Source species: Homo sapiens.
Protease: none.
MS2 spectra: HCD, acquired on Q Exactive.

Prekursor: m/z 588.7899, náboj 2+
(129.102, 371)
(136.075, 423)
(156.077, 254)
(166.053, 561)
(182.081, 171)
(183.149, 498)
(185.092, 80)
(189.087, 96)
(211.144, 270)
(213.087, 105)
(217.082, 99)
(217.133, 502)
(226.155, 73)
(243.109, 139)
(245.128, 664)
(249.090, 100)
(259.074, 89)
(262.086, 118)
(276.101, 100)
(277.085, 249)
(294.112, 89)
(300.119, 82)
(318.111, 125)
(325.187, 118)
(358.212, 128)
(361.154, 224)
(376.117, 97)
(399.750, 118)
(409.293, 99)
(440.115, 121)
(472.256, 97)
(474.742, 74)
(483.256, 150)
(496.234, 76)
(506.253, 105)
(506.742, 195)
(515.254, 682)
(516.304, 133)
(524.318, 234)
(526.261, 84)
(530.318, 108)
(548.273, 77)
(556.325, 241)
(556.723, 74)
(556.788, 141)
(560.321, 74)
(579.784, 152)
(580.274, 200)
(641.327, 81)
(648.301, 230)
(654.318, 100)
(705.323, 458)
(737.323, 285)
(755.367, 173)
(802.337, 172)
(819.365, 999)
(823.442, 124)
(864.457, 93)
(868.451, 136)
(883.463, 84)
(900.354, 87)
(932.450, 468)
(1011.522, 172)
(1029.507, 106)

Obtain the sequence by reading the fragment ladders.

The precursor, m/z 588.7899 with charge state 2+, has neutral mass 1175.565 Da.

The y series goes from the C-terminus, and its starting value is water plus a proton (19.018):
y1 166.053: +147.035 = M(+15.99)
y2 294.112: +128.059 = Q
y ion 648.301: +354.189 = a gap that this step does not resolve
y ion 705.323: +57.022 = G
y ion 819.365: +114.042 = N
y ion 932.450: +113.085 = L/I
y ion 1029.507: +97.057 = P
Mass difference, last y ion to MH+: 147.07 = F

The b ions, taken from the N-terminus, build up from a proton (1.007):
b2 245.128: +244.121 = a gap, perhaps F + P, or L/I + M
b3 358.212: +113.084 = L/I
b4 472.256: +114.044 = N
b ion 883.463: +411.207 = a gap that this step does not resolve
b ion 1011.522: +128.059 = Q
Remaining mass between the last b ion and MH+ - H2O: 147.04 = M(+15.99)

Reading, N- to C-terminus: FPLNG(354.189 Da)QM(ox) (unresolved stretches are given as masses). Read L as L or I.

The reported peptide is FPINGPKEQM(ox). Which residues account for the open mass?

PKE weighs 354.190, for the gap of 354.189.
Whole peptide: calculated 1175.564 Da, measured 1175.565.

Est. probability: 99%
Peaks accounted for: y1 at 166.053, y2 at 294.112, y5 at 648.301, y6 at 705.323, y7 at 819.365, y8 at 932.450, y9 at 1029.507, y9²⁺ at 515.254, b2 at 245.128, b3 at 358.212, b4 at 472.256, b8 at 883.463, b9 at 1011.522, y2-H2O at 276.101, y2-NH3 at 277.085, y6-CH4SO at 641.327, y7-CH4SO at 755.367, y7-NH3 at 802.337, y8-CH4SO at 868.451, y9-CH4SO²⁺ at 483.256, y9-H2O²⁺ at 506.253, y9-NH3²⁺ at 506.742, a2 at 217.133, precursor-CH4SO²⁺ at 556.788, precursor-H2O²⁺ at 579.784, precursor-NH3²⁺ at 580.274, int PI-CO at 183.149, int PI at 211.144, int PK at 226.155, int PIN at 325.187